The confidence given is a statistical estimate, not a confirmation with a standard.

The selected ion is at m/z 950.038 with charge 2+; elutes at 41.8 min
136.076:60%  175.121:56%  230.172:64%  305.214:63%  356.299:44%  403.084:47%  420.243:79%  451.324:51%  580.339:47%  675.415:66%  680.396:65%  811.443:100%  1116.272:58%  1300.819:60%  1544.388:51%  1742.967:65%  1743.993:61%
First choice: [TMTpro]-DFLMLAQTHSK[TMTpro], probability 99%
Calculated monoisotopic mass: 1898.0581 Da | Source protein: Oxysterol-binding protein 1 (Osbp, Q3B7Z2) | Measured neutral mass: 1898.061 Da | Stretches of unproven order: F2-L3, L5-T8, H9-S10
Ion assignments:
m/z 811.443: b4
m/z 420.243: b1
m/z 675.415: y3
m/z 680.396: b3
m/z 305.214: whole tag
m/z 451.324: y1

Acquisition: The specimen is from Mus musculus. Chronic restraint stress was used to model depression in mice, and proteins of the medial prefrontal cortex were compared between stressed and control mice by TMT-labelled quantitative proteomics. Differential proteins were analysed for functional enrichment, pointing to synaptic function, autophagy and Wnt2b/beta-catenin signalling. The sample: material: medial prefrontal cortex. Enzyme used for proteolysis: trypsin. Instrument of acquisition: Orbitrap Fusion Lumos.